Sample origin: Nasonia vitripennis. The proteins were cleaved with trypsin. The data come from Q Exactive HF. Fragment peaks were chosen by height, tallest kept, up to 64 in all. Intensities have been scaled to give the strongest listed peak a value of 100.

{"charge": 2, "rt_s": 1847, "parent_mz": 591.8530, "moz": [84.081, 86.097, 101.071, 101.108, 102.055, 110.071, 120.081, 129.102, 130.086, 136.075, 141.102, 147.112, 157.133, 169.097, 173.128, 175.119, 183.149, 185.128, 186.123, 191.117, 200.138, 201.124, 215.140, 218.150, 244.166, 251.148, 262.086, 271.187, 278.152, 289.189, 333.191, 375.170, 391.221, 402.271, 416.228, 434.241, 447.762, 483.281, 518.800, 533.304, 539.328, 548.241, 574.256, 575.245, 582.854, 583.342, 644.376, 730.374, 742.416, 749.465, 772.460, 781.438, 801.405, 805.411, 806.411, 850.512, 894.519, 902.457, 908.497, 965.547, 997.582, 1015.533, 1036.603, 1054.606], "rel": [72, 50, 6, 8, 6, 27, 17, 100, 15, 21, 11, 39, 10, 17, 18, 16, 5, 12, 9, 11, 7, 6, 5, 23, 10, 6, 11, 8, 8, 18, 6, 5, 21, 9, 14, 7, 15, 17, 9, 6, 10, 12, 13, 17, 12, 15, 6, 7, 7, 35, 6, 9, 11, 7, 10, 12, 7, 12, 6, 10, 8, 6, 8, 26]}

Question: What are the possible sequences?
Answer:
  KGFTPLHLAAK (very high)

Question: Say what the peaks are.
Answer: 84.08 -> immonium K-NH3, 86.10 -> immonium L/I, 101.11 -> a1, 110.07 -> immonium H, 120.08 -> immonium F, 129.10 -> y1-H2O, 130.09 -> y1-NH3, 147.11 -> y1, 157.13 -> int LA-CO, 169.10 -> b2-NH3, 185.13 -> int LA, 186.12 -> b2, 200.14 -> y2-H2O, 201.12 -> y2-NH3, 218.15 -> y2, 251.15 -> int LH, 289.19 -> y3, 333.19 -> b3, 391.22 -> b7²⁺, 402.27 -> y4, 416.23 -> b4-H2O, 434.24 -> b4, 447.76 -> b8²⁺, 483.28 -> b9²⁺, 518.80 -> b10²⁺, 539.33 -> y5, 583.34 -> precursor-NH3²⁺, 644.38 -> b6, 749.47 -> y7, 781.44 -> b7, 850.51 -> y8, 894.52 -> b8, 965.55 -> b9, 997.58 -> y9, 1054.61 -> y10